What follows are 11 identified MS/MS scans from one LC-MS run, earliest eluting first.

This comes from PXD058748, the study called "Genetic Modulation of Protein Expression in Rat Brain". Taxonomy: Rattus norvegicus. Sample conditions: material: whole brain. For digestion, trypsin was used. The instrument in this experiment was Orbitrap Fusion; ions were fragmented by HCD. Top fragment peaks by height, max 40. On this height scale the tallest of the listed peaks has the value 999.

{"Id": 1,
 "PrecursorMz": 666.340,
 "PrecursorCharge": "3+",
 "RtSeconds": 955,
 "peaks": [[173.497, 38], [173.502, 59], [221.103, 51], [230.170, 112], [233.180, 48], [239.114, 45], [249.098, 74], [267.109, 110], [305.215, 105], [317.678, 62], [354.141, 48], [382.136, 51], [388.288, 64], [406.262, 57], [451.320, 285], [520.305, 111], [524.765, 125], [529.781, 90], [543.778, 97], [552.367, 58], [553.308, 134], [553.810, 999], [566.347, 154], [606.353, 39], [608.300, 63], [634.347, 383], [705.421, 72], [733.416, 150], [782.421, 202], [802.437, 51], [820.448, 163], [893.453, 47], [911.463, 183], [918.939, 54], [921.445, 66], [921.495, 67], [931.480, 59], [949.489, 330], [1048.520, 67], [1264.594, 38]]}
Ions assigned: 239.114 is int. EH-CO | 249.098 is int. EH-H2O | 267.109 is int. EH | 305.215 is cleaved tag | 354.141 is int. SEH | 382.136 is int. HED | 406.262 is b1+ | 451.320 is y1+ | 520.305 is b2+ | 524.765 is y6++ | 543.778 is b7++ | 566.347 is y2+ | 606.353 is a3+ | 608.300 is b8++ | 634.347 is b3+ | 705.421 is a4+ | 733.416 is b4+ | 782.421 is y4+ | 802.437 is b5-H2O+ | 820.448 is b5+ | 893.453 is y5-H2O+ | 911.463 is y5+ | 921.495 is a6+ | 931.480 is b6-H2O+ | 949.489 is b6+ | 1048.520 is y6+ | 1264.594 is y8+
Candidates, best first: {"(+304.21)-TNNVSEHEDTDK(+304.21)": "99%"}
Monoisotopic mass: 1995.9995 Da | Bonds covered: 10 of 11

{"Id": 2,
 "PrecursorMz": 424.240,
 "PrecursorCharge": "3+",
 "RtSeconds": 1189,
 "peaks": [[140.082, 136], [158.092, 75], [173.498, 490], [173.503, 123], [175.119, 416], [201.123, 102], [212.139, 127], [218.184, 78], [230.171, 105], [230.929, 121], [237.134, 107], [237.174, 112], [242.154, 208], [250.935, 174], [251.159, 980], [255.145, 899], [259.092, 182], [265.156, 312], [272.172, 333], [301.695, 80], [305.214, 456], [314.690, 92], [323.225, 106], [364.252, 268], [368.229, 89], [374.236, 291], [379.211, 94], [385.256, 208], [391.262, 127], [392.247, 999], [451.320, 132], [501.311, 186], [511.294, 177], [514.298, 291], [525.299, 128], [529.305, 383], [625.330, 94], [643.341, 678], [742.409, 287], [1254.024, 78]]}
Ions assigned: 158.092 is y1-NH3+ | 175.119 is y1+ | 237.134 is int. HV | 255.145 is y2-NH3+ | 259.092 is int. EE | 265.156 is b2++ | 272.172 is y2+ | 305.214 is cleaved tag | 314.690 is b3++ | 364.252 is a1+ | 368.229 is y3-NH3+ | 379.211 is b4++ | 385.256 is y3+ | 392.247 is b1+ | 501.311 is a2+ | 511.294 is b2-H2O+ | 514.298 is y4+ | 529.305 is b2+ | 625.330 is y5-H2O+ | 643.341 is y5+ | 742.409 is y6+
Candidates, best first: {"(+304.21)-SHVEELPR": "99%"}
Monoisotopic mass: 1269.7002 Da | Bonds covered: 7 of 7

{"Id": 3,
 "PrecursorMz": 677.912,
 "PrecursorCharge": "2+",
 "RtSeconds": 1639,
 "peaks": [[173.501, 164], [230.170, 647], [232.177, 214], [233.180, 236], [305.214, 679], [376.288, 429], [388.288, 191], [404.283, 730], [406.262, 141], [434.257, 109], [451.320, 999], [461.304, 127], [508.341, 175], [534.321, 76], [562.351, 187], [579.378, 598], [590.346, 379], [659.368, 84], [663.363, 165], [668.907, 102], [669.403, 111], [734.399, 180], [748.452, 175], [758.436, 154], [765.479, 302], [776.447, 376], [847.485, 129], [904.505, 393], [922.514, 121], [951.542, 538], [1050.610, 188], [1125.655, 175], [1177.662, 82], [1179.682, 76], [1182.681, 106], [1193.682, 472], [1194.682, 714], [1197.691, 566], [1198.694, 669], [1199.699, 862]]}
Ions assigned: 305.214 is cleaved tag | 406.262 is b1+ | 451.320 is y1+ | 508.341 is y2+ | 534.321 is b2+ | 663.363 is b3+ | 668.907 is p-H2O++ | 669.403 is p-NH3++ | 734.399 is b4+ | 847.485 is b5+ | 904.505 is b6+
Candidates, best first: {"(+304.21)-TQEALGK(+304.21)": "99%"}
Monoisotopic mass: 1353.8113 Da | Bonds covered: 6 of 6

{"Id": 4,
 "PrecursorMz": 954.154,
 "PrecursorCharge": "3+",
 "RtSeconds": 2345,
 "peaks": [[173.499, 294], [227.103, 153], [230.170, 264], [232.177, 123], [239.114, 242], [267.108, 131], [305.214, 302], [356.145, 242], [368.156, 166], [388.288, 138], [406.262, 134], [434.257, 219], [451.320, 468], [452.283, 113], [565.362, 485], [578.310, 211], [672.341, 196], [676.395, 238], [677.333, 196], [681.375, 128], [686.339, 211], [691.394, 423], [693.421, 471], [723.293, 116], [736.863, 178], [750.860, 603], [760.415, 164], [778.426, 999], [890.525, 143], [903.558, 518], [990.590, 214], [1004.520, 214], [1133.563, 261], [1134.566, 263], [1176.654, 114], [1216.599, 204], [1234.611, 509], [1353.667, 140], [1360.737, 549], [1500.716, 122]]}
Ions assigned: 227.103 is int. PE | 239.114 is int. TH | 267.108 is int. HE | 305.214 is cleaved tag | 356.145 is int. PEE | 368.156 is int. ETH | 406.262 is a1+ | 434.257 is b1+ | 451.320 is y1+ | 452.283 is y5++ | 565.362 is y2+ | 578.310 is b3+ | 676.395 is y3-NH3+ | 677.333 is b10-H2O++ | 686.339 is b10++ | 691.394 is b4+ | 693.421 is y3+ | 723.293 is int. PEETHE | 750.860 is b11++ | 760.415 is b5-H2O+ | 778.426 is b5+ | 903.558 is y5+ | 990.590 is y6+ | 1004.520 is b7+ | 1133.563 is b8+ | 1134.566 is b8+ iso1 | 1176.654 is y8+ | 1216.599 is b9-H2O+ | 1234.611 is b9+ | 1353.667 is b10-H2O+ | 1360.737 is y10+ | 1500.716 is b11+
Candidates, best first: {"(+304.21)-EGSLSPEETHEPSGESPIQNK(+304.21)": "99%"}
Monoisotopic mass: 2859.4383 Da | Bonds covered: 15 of 20

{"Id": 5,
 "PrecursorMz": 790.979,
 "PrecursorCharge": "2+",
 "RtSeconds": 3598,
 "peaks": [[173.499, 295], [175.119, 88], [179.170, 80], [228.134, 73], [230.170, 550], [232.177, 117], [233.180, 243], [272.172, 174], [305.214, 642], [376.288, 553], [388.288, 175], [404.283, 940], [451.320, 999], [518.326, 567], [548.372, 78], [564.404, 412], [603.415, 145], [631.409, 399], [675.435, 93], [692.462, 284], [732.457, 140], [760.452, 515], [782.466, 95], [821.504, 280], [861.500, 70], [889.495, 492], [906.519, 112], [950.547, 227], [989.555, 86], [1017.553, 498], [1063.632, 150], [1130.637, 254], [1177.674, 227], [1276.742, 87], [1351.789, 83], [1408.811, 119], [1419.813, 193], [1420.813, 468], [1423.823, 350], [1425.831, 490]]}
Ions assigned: 228.134 is int. NL | 305.214 is cleaved tag | 376.288 is a1+ | 404.283 is b1+ | 451.320 is y1+ | 518.326 is b2+ | 564.404 is y2+ | 603.415 is a3+ | 631.409 is b3+ | 675.435 is y3-NH3+ | 692.462 is y3+ | 732.457 is a4+ | 760.452 is b4+ | 782.466 is p-NH3++ | 821.504 is y4+ | 861.500 is a5+ | 889.495 is b5+ | 950.547 is y5+ | 989.555 is a6+ | 1017.553 is b6+ | 1063.632 is y6+ | 1130.637 is b7+ | 1177.674 is y7+
Candidates, best first: {"(+304.21)-VNLEEQLK(+304.21)": "99%"}
Monoisotopic mass: 1579.9431 Da | Bonds covered: 7 of 7

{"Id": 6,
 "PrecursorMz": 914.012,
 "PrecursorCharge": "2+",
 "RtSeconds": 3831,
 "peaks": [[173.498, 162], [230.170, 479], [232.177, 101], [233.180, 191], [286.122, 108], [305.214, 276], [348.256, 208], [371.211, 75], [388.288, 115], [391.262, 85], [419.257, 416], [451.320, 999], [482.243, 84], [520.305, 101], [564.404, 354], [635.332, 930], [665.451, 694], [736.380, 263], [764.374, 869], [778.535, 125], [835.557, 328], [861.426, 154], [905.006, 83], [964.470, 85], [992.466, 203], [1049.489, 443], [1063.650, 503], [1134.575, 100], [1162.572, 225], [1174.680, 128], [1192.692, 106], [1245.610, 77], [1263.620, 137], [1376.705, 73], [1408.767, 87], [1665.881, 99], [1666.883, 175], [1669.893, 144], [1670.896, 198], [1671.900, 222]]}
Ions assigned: 286.122 is int. PMG | 305.214 is cleaved tag | 391.262 is a1+ | 419.257 is b1+ | 451.320 is y1+ | 520.305 is b2+ | 564.404 is y2+ | 635.332 is b3+ | 665.451 is y3+ | 736.380 is a4+ | 764.374 is b4+ | 778.535 is y4+ | 835.557 is y5+ | 861.426 is b5+ | 905.006 is p-H2O++ | 964.470 is a6+ | 992.466 is b6+ | 1049.489 is b7+ | 1063.650 is y7+ | 1134.575 is a8+ | 1162.572 is b8+ | 1174.680 is y8-H2O+ | 1192.692 is y8+ | 1245.610 is b9-H2O+ | 1263.620 is b9+ | 1376.705 is b10+ | 1408.767 is y10+
Candidates, best first: {"(+304.21)-NTDEPMGITLK(+304.21)": "99%"}
Monoisotopic mass: 1826.0105 Da | Bonds covered: 10 of 10

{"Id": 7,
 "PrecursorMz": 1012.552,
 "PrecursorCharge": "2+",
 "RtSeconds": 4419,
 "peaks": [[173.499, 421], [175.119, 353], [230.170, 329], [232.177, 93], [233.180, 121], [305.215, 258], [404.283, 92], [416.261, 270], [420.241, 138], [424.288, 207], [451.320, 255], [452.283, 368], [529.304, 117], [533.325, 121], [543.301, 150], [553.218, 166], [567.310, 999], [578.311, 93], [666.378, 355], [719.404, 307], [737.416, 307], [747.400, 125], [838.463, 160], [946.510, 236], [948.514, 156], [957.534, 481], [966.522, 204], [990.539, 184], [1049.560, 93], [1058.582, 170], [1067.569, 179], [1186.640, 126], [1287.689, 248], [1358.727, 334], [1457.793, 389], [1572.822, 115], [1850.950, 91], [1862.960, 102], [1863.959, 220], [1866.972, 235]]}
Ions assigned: 175.119 is y1+ | 305.215 is cleaved tag | 416.261 is y3+ | 424.288 is a1+ | 452.283 is b1+ | 567.310 is b2+ | 666.378 is b3+ | 719.404 is b4-H2O+ | 737.416 is b4+ | 747.400 is y6+ | 838.463 is b5+ | 948.514 is b6-H2O+ | 957.534 is y8+ | 966.522 is b6+ | 1049.560 is b7-H2O+ | 1058.582 is y9+ | 1067.569 is b7+ | 1186.640 is y10+ | 1287.689 is y11+ | 1358.727 is y12+ | 1457.793 is y13+ | 1572.822 is y14+
Candidates, best first: {"(+304.21)-FDVATQTPLTTEQLR": "99%"}
Monoisotopic mass: 2023.0911 Da | Bonds covered: 10 of 14

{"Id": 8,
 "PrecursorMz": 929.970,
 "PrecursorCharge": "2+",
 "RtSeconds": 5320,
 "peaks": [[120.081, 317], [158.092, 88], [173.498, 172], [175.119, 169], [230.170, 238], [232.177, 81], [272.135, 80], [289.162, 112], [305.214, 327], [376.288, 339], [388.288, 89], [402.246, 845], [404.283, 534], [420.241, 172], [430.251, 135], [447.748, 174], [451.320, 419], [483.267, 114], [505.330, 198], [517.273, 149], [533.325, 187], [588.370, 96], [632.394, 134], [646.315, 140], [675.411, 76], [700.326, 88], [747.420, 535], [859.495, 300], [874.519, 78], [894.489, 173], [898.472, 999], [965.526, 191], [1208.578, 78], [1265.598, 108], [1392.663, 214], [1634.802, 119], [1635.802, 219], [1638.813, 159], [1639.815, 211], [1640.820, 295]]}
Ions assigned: 120.081 is imm F | 158.092 is y1-NH3+ | 175.119 is y1+ | 272.135 is y3-NH3+ | 289.162 is y3+ | 305.214 is cleaved tag | 376.288 is a1+ | 402.246 is y4+ | 404.283 is b1+ | 505.330 is b2+ | 517.273 is y5+ | 588.370 is b3-CH4SO+ | 646.315 is y6+
Candidates, best first: {"(+304.21)-VTM(+15.99)WVFEEDIGGR": "99%"}
Monoisotopic mass: 1857.9256 Da | Bonds covered: 7 of 12

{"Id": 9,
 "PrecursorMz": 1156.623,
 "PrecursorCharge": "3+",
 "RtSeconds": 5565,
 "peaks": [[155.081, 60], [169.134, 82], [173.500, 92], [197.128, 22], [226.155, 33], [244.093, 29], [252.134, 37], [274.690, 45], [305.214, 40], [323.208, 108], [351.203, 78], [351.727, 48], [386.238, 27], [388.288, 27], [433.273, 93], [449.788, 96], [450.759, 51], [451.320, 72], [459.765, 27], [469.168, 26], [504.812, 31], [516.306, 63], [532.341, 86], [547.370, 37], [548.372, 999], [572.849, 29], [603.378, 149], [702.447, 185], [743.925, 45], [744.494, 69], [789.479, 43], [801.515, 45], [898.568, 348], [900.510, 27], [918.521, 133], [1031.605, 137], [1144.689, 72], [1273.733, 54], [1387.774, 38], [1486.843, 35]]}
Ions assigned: 155.081 is int. PG | 169.134 is int. PV-CO | 197.128 is int. PV | 244.093 is int. EN | 252.134 is int. PGP | 274.690 is y2++ | 305.214 is cleaved tag | 351.203 is int. PGPV | 433.273 is b1+ | 449.788 is y6++ | 451.320 is y1+ | 532.341 is b2+ | 548.372 is y2+ | 603.378 is b3+ | 702.447 is b4+ | 744.494 is y4+ | 789.479 is b5+ | 801.515 is y5+ | 898.568 is y6+ | 900.510 is b6-H2O+ | 918.521 is b6+ | 1031.605 is b7+ | 1144.689 is b8+ | 1273.733 is b9+ | 1387.774 is b10+ | 1486.843 is b11+
Candidates, best first: {"(+304.21)-QVAVSELLENVGQVNEQDGGAQPGPVPK(+304.21)": "99%"}
Monoisotopic mass: 3466.8553 Da | Bonds covered: 16 of 27

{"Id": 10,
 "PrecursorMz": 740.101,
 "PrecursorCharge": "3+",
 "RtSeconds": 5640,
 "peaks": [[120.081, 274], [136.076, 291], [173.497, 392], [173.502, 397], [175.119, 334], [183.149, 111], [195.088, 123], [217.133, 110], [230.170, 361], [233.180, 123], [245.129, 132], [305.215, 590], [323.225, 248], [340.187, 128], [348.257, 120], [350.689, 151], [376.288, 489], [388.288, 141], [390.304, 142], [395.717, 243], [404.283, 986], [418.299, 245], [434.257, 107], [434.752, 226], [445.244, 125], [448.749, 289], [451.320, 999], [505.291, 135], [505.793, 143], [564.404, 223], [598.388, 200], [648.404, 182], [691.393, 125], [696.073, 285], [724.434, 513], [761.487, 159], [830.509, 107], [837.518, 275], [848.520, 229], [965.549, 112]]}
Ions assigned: 120.081 is imm F | 195.088 is int. GH | 217.133 is int. PF-CO | 245.129 is int. PF | 305.215 is cleaved tag | 340.187 is int. PLE | 376.288 is a1+ | 404.283 is b1+ | 445.244 is int. PFLS | 451.320 is y1+ | 564.404 is y2+ | 648.404 is b3+ | 691.393 is b10++ | 724.434 is y3+ | 761.487 is b4+ | 830.509 is b5-H2O+ | 837.518 is y4+ | 848.520 is b5+
Candidates, best first: {"(+304.21)-VPFLSPLEGHIC(+57.02)LK(+304.21)": "99%"}
Monoisotopic mass: 2217.2841 Da | Bonds covered: 8 of 13

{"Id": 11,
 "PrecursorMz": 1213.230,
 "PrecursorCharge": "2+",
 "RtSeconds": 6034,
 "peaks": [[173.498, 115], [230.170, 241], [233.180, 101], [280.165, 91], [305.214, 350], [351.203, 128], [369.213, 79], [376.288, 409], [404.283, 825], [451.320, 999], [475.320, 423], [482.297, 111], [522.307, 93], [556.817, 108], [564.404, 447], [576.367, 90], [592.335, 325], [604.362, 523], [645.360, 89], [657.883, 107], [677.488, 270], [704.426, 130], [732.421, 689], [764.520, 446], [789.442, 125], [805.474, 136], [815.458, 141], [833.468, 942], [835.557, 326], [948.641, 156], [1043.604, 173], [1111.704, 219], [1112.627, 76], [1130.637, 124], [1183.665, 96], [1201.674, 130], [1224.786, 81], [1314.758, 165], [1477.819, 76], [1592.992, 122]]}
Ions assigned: 305.214 is cleaved tag | 369.213 is int. PLSA | 376.288 is a1+ | 404.283 is b1+ | 451.320 is y1+ | 475.320 is b2+ | 482.297 is int. PLSAL | 564.404 is y2+ | 576.367 is a3+ | 604.362 is b3+ | 645.360 is int. PLSALY | 677.488 is y3+ | 704.426 is a4+ | 732.421 is b4+ | 764.520 is y4+ | 805.474 is a5+ | 815.458 is b5-H2O+ | 833.468 is b5+ | 835.557 is y5+ | 948.641 is y6+ | 1043.604 is b7+ | 1111.704 is y7+ | 1112.627 is b8-H2O+ | 1130.637 is b8+ | 1183.665 is b9-H2O+ | 1201.674 is b9+ | 1224.786 is y8+ | 1314.758 is b10+ | 1477.819 is b11+ | 1592.992 is y12+
Candidates, best first: {"(+304.21)-VAEQTPLSALYLASLIK(+304.21)": "99%"}
Monoisotopic mass: 2424.4489 Da | Bonds covered: 15 of 16